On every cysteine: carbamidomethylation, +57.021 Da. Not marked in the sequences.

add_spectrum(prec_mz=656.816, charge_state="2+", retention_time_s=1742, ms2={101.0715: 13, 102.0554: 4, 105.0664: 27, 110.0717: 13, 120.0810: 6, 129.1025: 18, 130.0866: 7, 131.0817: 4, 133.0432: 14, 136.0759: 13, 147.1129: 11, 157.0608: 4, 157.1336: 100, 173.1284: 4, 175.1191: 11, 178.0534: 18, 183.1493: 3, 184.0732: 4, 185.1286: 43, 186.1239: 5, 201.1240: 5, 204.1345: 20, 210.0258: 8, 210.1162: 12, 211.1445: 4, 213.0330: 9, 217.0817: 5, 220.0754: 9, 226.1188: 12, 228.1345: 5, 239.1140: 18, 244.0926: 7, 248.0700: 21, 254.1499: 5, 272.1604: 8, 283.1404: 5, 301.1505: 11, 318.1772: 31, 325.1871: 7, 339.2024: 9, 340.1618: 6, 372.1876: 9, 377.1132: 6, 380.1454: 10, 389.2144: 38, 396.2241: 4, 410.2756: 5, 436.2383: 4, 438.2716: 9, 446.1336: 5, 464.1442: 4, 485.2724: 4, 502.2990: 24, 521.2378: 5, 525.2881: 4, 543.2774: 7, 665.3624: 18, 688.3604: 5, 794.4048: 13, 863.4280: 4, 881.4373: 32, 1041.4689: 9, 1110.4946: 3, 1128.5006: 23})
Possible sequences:
1) ALSCSEYLANGK (confidence 0.99)
Elemental formula: C55H89N15O20S | Calculated monoisotopic mass: 1311.6129 Da | Backbone bonds with an ion: 10 of 11 | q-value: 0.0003 | Precursor neutral mass: 1311.617 Da | Stretches of unproven order: A1-L2
Peak assignments:
ion	m/z
Imm-E	102.0554
y1-H2O	129.1025
y1-NH3	130.0866
Imm-C(cam)	133.0432
Imm-Y	136.0759
y1	147.1129
a2	157.1336
int(LS-CO)	173.1284
b2	185.1286
y2-H2O	186.1239
int(LS)	201.1240
y2	204.1345
int(SE)	217.0817
int(SC-CO)	220.0754
int(SC)	248.0700
b3-H2O	254.1499
b3	272.1604
y3-NH3	301.1505
y3	318.1772
y4-NH3	372.1876
int(CSE)	377.1132
int(SEY)	380.1454
y4	389.2144
int(SCSE)	464.1442
y5-NH3	485.2724
y5	502.2990
y9(2+)	521.2378
y6	665.3624
y7	794.4048
y8-H2O	863.4280
y8	881.4373
y9	1041.4689
y10-H2O	1110.4946
y10	1128.5006

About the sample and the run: The analysed material came from Macrostomum lignano. Conditions of this sample: strain: DV1; material: tail tissue; extract: deglycosylated. Protein digestion was performed with trypsin. Instrument: Q Exactive; fragmentation: HCD.